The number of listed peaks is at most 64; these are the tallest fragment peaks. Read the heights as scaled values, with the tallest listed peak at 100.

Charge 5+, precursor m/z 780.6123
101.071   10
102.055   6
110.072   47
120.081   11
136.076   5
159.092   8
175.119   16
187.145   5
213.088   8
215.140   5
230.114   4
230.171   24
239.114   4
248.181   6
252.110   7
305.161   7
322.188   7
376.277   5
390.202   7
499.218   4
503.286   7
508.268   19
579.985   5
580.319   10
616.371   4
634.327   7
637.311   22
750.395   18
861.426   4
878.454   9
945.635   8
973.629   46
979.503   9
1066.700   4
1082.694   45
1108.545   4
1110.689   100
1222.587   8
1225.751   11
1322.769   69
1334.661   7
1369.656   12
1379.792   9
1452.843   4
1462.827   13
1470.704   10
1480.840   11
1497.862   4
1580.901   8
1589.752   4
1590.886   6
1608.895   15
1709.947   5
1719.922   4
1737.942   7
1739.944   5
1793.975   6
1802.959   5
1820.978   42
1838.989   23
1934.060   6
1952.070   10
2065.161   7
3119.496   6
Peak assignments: [(175.12, "y1"), (322.19, "y2"), (508.27, "y3"), (637.31, "y4"), (750.40, "y5"), (878.45, "y6"), (979.50, "y7"), (1108.55, "y8"), (1222.59, "y9"), (1369.66, "y10"), (1470.70, "y11"), (390.20, "b1"), (503.29, "b2"), (616.37, "b3"), (973.63, "b4"), (1110.69, "b5"), (1322.77, "b7"), (1379.79, "b8"), (1480.84, "b9"), (1608.90, "b10"), (1737.94, "b11"), (579.99, "b11 3+"), (1838.99, "b12"), (1952.07, "b13"), (2065.16, "b14"), (305.16, "y2-NH3"), (861.43, "y6-NH3"), (1589.75, "y12-H2O"), (1462.83, "b9-H2O"), (1590.89, "b10-H2O"), (1719.92, "b11-H2O"), (1820.98, "b12-H2O"), (1934.06, "b13-H2O"), (945.64, "a4"), (1082.69, "a5"), (1452.84, "a9"), (1580.90, "a10"), (1709.95, "a11"), (187.15, "internal-TI-CO"), (213.09, "internal-PN[Deamidated]"), (215.14, "internal-TI"), (230.11, "internal-TQ"), (239.11, "internal-HT"), (252.11, "internal-NH"), (499.22, "internal-PN[Deamidated]GTQ"), (101.07, "imm(Q)"), (102.06, "imm(E)"), (110.07, "imm(H)"), (120.08, "imm(F)"), (159.09, "imm(W)"), (230.17, "tag ion"), (580.32, "b11 3+ 13C")]
Likeliest peptide: [TMT6plex]-C[Carbamidomethyl]IIK[TMT6plex]HPN[Deamidated]GTQETILLNHTFNETQIEWFR
Assignment confidence: 98%
Mods: a TMT 6/10/11-plex tag on the N-terminus, carbamidomethylation on C1, a TMT 6/10/11-plex tag on K4 and deamidation on N7
Molecular formula: C170[13C]8H274N44[15N]2O50S
Calculated mass: 3898.0242 Da
Intensity explained: 92%

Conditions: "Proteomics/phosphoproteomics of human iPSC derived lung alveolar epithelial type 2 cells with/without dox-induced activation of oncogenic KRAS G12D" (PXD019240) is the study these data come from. Species of origin: Homo sapiens. Sample conditions: strain: iPSC line with NKX2-1 GFP and SFTPC tdTomato reporters; material: iPSC-derived alveolar epithelial type 2 cells; genotype: doxycycline-inducible KRAS G12D in AAVS1; extract: whole proteome; tmt mix: doxycycline vs vehicle. Digestion protease: trypsin. Acquired on Q Exactive HF-X. These are deconvoluted peaks, so an ion of higher charge, the precursor included, can appear at its 1+ m/z.